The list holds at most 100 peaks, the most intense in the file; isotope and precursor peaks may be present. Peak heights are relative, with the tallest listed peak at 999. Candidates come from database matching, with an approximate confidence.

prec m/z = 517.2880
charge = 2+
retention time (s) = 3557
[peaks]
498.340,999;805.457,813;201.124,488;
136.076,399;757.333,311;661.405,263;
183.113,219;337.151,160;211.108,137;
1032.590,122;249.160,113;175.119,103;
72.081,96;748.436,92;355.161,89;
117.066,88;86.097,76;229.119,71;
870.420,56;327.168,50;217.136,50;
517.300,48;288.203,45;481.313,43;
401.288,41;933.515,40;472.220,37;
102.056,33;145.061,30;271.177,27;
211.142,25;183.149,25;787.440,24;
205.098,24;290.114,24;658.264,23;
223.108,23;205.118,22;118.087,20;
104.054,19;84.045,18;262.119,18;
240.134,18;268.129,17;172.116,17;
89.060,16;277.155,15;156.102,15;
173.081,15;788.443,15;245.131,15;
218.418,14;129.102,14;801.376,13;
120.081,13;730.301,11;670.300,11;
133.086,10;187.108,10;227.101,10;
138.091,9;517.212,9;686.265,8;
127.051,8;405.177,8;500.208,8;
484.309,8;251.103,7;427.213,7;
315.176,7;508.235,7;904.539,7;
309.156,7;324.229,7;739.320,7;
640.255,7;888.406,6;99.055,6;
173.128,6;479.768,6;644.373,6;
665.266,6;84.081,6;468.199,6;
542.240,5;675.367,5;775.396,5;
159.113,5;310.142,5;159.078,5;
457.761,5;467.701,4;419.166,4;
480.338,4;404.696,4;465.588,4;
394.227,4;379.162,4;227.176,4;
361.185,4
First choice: EVGSYPILR [very high]
Mods: none
Chemical formula: C47H76N12O14
Theoretical neutral mass: 1032.5604 Da
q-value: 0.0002
Taxon: Homo sapiens
Order not fixed by the main ion series: E1-V2
Annotated peaks: 175.119 y1 | 288.203 y2 | 401.288 y3 | 498.340 y4 | 661.405 y5 | 748.436 y6 | 805.457 y7 | 229.119 b2 | 271.177 y2-NH3 | 481.313 y4-NH3 | 644.373 y5-NH3 | 787.440 y7-H2O | 394.227 y7-H2O++ | 211.108 b2-H2O | 268.129 b3-H2O | 355.161 b4-H2O | 102.056 a1 | 201.124 a2 | 117.066 internal GS-CO | 127.051 internal GS-H2O | 145.061 internal GS | 223.108 internal SY-CO | 227.176 internal IL | 251.103 internal SY | 324.229 internal PIL | 405.177 internal GSYP | 72.081 V immonium | 84.045 E-H2O immonium | 86.097 L/I immonium | 136.076 Y immonium | 788.443 y7-H2O iso1

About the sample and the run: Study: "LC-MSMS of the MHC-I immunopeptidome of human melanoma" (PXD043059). The sample derives from Homo sapiens. Sample details: extract: MHC class I immunoprecipitated peptides. These are peptides measured without any protease digest. Acquisition was done on orbitrap.